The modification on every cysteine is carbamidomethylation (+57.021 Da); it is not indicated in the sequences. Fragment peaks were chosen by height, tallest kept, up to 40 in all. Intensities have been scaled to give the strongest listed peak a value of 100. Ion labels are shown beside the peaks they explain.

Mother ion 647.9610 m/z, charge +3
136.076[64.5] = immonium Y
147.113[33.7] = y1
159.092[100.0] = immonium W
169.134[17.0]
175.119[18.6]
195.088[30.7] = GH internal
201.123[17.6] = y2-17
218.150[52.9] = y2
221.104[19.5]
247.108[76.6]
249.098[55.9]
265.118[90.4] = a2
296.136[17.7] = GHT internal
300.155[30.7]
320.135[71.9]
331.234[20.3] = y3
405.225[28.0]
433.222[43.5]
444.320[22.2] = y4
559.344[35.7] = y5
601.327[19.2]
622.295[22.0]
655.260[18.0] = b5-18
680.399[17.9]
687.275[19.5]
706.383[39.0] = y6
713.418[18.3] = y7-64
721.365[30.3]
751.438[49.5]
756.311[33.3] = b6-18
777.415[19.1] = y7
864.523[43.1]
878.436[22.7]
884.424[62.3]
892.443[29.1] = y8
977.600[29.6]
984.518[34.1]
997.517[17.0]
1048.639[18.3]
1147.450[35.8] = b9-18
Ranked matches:
#1 EYWGHTFEDAM[Oxidation]DLIAK: 99%
Molecular formula: C88H124N20O28S
Monoisotopic mass: 1940.8615 Da
Bond coverage: 8 of 15
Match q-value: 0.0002
Taxon: Sordaria macrospora
Neutral mass: 1940.861 Da
Order taken from the database: E1-E8

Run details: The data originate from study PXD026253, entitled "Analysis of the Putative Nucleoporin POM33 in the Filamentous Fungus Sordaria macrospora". Source species: Sordaria macrospora. The sample: material: mycelium; medium: biomalt maize medium (BMM), liquid; time: 3 days growth; extract: anti-TagRFP-T pulldown, in-gel tryptic digest. The digesting enzyme was trypsin. These spectra were measured on Q Exactive HF. These are deconvoluted peaks, so an ion of higher charge, the precursor included, can appear at its 1+ m/z.